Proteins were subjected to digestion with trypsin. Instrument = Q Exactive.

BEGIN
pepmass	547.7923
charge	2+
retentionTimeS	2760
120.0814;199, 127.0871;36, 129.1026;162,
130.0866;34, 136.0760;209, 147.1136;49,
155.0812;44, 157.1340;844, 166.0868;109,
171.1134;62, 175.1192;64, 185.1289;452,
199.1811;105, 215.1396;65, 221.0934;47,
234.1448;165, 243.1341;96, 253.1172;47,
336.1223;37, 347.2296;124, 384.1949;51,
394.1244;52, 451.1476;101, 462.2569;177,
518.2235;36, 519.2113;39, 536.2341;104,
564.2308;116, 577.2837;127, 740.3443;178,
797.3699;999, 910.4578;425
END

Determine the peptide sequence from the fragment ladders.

From precursor m/z 547.7923 and charge 2+, the neutral mass comes to 1093.570 Da.

y ions, from the C-terminus, starting at water plus a proton (19.018):
y1 147.1136: +128.0958 = K
y2 234.1448: +87.0312 = S
y3 347.2296: +113.0848 = L/I
y4 462.2569: +115.0273 = D
y5 577.2837: +115.0268 = D
y6 740.3443: +163.0606 = Y
y7 797.3699: +57.0256 = G
y8 910.4578: +113.0879 = L/I
Gap between the last y ion and the whole peptide (MH+): 184.12 = perhaps A + L/I (order unknown)

Putting the steps together: [184.12 Da]LGYDDLSK. This is not a full sequence. L stands for leucine or isoleucine, which have the same mass.

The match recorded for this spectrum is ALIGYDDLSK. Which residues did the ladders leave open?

Gap 184.12 -> AL (184.121)
Total: 1093.566 Da calculated, 1093.570 Da from the precursor.

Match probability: 99%
Fragment assignments:
* 797.3699 = y7
* 157.1340 = a2
* 185.1289 = b2
* 910.4578 = y8
* 136.0760 = Y immonium
* 740.3443 = y6
* 462.2569 = y4
* 234.1448 = y2
* 129.1026 = y1-H2O
* 577.2837 = y5
* 347.2296 = y3
* 451.1476 = int(GYDD)
* 171.1134 = int(IG)
* 394.1244 = int(YDD)
* 147.1136 = y1
* 221.0934 = int(GY)
* 336.1223 = int(GYD)
* 130.0866 = y1-NH3